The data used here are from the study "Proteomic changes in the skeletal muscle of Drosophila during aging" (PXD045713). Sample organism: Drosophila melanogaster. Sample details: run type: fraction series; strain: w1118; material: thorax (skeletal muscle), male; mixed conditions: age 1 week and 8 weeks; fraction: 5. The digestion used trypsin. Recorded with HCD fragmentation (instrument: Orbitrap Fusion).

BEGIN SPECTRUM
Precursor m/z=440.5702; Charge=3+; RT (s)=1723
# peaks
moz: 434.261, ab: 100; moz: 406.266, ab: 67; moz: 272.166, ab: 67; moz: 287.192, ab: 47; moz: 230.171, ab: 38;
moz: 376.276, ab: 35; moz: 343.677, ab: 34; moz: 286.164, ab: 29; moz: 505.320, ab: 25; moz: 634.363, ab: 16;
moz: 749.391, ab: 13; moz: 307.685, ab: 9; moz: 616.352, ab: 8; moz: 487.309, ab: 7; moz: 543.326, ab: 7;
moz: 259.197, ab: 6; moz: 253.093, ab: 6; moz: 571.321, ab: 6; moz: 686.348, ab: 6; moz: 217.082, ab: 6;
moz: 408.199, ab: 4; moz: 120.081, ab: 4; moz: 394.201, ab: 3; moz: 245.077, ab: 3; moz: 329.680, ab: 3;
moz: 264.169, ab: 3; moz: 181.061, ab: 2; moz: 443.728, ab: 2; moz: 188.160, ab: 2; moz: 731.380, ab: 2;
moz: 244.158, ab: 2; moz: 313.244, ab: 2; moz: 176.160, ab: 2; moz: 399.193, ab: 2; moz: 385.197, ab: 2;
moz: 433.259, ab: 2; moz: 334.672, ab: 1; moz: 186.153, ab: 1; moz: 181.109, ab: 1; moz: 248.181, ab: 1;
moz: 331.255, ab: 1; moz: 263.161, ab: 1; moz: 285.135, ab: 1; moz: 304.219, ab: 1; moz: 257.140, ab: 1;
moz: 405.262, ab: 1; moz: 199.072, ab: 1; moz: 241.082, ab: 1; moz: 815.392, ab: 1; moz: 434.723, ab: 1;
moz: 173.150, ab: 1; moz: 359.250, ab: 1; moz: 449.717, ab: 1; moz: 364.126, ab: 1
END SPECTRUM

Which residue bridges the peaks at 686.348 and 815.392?
The spacing comes out at 129.044. That corresponds to glutamate (E), residue mass 129.043.

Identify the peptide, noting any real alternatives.
(tmt)-GFHDEEK(tmt)
Conf.: 99%
Competing matches: none

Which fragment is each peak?
y1 +K(tmt) 376.276
y2 +E 505.320
y3 +E 634.363
y4 +D 749.391
y5^2+ +H 443.728
b1 +(tmt)-G 287.192
b2 +F 434.261
b3 +H 571.321
b3^2+ 286.164
b4 +D 686.348
b4^2+ 343.677
b5 +E 815.392
b5^2+ 408.199
y1-17 359.250
y2-18 487.309
y2-18^2+ 244.158
y3-18 616.352
y4-18 731.380
y5-18^2+ 434.723
b4-18^2+ 334.672
b5-18^2+ 399.193
a1 259.197
a2 406.266
a3 543.326
internal DE-28 217.082
internal DE 245.077
internal HD 253.093
internal FH-28 257.140
internal FH 285.135
F immonium 120.081
cleaved tag 230.171

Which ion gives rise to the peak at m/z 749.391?
Ion: y4. m/z: 749.391. Corresponds to the last 4 residues (DEEK), charge 1+.